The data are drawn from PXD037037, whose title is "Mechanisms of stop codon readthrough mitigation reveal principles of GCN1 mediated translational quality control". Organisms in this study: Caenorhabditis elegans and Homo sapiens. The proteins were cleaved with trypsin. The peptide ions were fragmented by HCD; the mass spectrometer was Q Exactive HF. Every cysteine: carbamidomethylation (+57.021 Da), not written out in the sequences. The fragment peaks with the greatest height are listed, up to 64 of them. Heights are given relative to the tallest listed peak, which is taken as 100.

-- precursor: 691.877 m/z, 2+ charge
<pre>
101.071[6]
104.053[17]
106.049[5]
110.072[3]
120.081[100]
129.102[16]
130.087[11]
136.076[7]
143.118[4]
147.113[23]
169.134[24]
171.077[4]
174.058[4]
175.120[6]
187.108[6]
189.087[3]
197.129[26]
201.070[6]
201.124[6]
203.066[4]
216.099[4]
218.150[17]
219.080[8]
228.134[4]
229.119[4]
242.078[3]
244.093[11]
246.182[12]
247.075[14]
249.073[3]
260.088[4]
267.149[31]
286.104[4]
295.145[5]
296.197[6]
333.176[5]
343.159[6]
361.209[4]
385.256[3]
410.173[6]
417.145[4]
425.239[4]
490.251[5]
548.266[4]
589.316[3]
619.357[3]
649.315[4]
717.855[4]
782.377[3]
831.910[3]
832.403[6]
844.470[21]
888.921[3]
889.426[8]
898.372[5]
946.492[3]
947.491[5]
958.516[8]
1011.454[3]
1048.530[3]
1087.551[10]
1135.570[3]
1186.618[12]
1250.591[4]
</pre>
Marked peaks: {"imm. Q": 101.071, "imm. Y": 136.076, "a(2)": 169.134, "y(1)": 175.120, "b(2)": 197.129, "b(3)": 296.197, "VEN internal": 343.159, "y(3)": 385.256, "b(4)": 425.239, "y(5)": 619.357, "y(7)": 844.470, "y(8)": 958.516, "y(9)": 1087.551, "y(10)": 1186.618}
Ranked matches: {"PVVENPQYAPIR": "99%"}
Matched intensity: 25%
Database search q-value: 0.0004
Protein match: SH3 domain-containing protein (CELE_F49E2.2, A6ZJ46)
Taxon: Caenorhabditis elegans